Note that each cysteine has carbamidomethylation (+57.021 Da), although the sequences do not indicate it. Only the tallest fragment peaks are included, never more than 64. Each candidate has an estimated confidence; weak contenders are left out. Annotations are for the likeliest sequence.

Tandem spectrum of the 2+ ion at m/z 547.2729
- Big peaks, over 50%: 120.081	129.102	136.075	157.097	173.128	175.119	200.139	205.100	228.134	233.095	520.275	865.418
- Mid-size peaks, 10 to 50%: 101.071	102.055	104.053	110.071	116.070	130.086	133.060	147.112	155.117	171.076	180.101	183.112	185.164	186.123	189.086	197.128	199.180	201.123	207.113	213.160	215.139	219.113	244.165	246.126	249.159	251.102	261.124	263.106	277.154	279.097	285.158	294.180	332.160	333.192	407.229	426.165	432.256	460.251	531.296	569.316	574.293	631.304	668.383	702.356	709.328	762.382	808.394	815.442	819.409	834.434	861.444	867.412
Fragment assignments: 147.11 -> y1 +K | 294.18 -> y2 +F | 520.28 -> y4 +PE | 762.38 -> y6 +NQ | 861.44 -> y7 +V | 233.10 -> b2 +TM | 332.16 -> b3 +V | 129.10 -> y1-H2O | 130.09 -> y1-NH3 | 277.15 -> y2-NH3 | 631.30 -> y5-NH3 | 205.10 -> a2 | 101.07 -> immonium Q | 102.06 -> immonium E | 104.05 -> immonium M | 120.08 -> immonium F
Rank 1: TMVNQPEFK, probability 99%
PTMs: none | Chemical formula: C48H76N12O15S | Monoisotopic mass: 1092.5274 Da | Error: +3.5 ppm | Bonds covered: 5 of 8 | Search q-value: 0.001 | Neutral mass: 1092.531 Da | Peptide ends: one end was not made by the enzyme

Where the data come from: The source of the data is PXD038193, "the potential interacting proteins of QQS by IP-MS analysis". Sample source (organism): Arabidopsis thaliana. Conditions of this sample: material: anthers; time: flower stage 12-15; genotype: wild type; extract: anti-FLAG immunoprecipitation. Digestion enzyme: trypsin. Recorded with HCD fragmentation (instrument: LTQ).